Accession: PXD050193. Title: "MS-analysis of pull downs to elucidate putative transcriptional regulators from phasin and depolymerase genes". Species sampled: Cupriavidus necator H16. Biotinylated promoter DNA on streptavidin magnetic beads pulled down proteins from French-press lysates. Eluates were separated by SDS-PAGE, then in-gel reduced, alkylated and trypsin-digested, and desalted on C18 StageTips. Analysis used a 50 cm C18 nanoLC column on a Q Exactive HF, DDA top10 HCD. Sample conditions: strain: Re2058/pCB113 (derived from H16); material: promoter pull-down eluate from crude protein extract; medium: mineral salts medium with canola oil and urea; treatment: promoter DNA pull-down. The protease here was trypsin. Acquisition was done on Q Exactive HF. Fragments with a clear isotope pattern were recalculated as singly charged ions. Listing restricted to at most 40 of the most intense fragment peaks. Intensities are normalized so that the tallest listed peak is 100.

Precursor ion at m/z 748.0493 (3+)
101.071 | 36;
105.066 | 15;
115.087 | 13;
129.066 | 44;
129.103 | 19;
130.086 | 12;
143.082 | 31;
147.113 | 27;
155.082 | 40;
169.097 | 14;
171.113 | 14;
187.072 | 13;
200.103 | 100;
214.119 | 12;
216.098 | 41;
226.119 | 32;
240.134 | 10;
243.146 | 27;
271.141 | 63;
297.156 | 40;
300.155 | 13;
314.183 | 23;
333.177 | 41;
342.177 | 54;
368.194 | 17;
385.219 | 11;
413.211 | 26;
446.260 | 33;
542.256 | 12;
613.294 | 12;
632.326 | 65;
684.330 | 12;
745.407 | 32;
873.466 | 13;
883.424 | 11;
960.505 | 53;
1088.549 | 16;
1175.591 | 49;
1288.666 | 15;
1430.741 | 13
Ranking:
#1 GAAAAAGN[Deamidated]GAVAALSQSQLGELGEK: strong
Modifications: deamidation on N8; Elemental formula: C93H156N28O36; Calculated monoisotopic mass: 2241.1237 Da; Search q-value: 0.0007; Neutral mass: 2241.126 Da; Stretches of unproven order: G1-A2, G7-V11, G20-E21, G23-E24
Annotated peaks:
| m/z | ion |
|---|---|
| 200.103 | b3 |
| 632.326 | y6 |
| 271.141 | b4 |
| 342.177 | b5 |
| 960.505 | y9 |
| 1175.591 | y11 |
| 129.066 | b2 |
| 216.098 | int. SQ |
| 333.177 | y3 |
| 101.071 | a2 |
| 446.260 | y4 |
| 745.407 | y7 |
| 143.082 | int. AA |
| 243.146 | a4 |
| 147.113 | y1 |
| 413.211 | b6 |
| 314.183 | a5 |
| 129.103 | y1-18 |
| 1088.549 | y10 |
| 1288.666 | y12 |
| 171.113 | int. AV |
| 300.155 | int. LGE |
| 1430.741 | y14 |
| 187.072 | int. GE |
| 115.087 | int. AA-28 |
| 873.466 | y8 |
| 130.086 | y1-17 |
| 214.119 | int. AAA |
| 385.219 | a6 |
| 883.424 | b12 |